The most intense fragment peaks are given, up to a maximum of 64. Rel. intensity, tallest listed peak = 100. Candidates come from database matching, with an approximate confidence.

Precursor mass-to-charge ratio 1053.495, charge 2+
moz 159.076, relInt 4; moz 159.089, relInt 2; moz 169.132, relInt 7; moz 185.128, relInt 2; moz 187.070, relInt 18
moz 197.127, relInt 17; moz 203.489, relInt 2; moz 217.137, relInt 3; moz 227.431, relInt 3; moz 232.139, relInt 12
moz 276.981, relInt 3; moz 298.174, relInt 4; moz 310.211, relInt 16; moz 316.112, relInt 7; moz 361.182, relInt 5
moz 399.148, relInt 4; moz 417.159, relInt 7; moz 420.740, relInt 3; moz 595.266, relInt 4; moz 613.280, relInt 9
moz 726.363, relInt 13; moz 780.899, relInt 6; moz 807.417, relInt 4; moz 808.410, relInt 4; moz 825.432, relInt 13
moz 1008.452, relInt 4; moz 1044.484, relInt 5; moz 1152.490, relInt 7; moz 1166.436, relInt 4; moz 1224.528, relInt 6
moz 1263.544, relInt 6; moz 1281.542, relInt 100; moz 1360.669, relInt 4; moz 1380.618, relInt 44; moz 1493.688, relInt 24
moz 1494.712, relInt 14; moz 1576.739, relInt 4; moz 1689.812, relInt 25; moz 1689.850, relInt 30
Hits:
- GEETPVIVGSALC[Glutathione]ALEGR	0.80
Neutral mass: 2104.975 Da
Explained peaks: 159.076 [a2], 169.132 [PV-CO internal], 185.128 [AL internal], 187.070 [b2], 197.127 [PV internal], 232.139 [y2], 298.174 [TPV internal], 310.211 [PVI internal], 316.112 [b3], 361.182 [y3], 399.148 [b4-H2O], 417.159 [b4], 595.266 [b6-H2O], 613.280 [b6], 726.363 [b7], 807.417 [b8-H2O], 825.432 [b8], 1044.484 [prec-H2O 2+], 1224.528 [y9], 1263.544 [y10-H2O], 1281.542 [y10], 1380.618 [y11], 1493.688 [y12], 1689.812 [y14]

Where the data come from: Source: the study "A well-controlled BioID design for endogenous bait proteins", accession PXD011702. The sample was obtained from Homo sapiens. enzyme=trypsin. Instrument used: Q Exactive. Peaks come from MaxQuant's processed lists, in which most multiply charged fragments are given as 1+.